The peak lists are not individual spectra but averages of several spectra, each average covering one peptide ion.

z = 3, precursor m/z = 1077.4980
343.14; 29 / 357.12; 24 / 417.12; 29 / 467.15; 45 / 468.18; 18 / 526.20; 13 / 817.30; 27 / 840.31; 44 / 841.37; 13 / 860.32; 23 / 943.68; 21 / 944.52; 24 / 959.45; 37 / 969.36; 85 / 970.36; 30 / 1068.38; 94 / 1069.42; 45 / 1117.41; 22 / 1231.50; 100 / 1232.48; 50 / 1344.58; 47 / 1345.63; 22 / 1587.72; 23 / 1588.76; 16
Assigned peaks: y3 at 467.15 | y6 at 840.31 | y7 at 969.36 | y8 at 1068.38 | y9 at 1231.50 | y10 at 1344.58 | y12 at 1587.72 | b4 at 417.12 | b8 at 860.32 | b9 at 959.45 | b11 at 1117.41 | b18(2+) at 943.68 | y3 M+1 at 468.18 | y6 M+1 at 841.37 | y7 M+1 at 970.36 | y8 M+1 at 1069.42 | y9 M+1 at 1232.48 | y10 M+1 at 1345.63 | y12 M+1 at 1588.76
Possible peptides:
- M[Oxidation]VAVQSNNVSAVNEALNELYVEEEDYER, probability 90%
Mods: oxidation on M1; Molecular formula: C136H212N36O53S

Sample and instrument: The sample was obtained from Zea mays. Fragmentation | HCD. The fragment scans are low resolution (about ±0.5 m/z).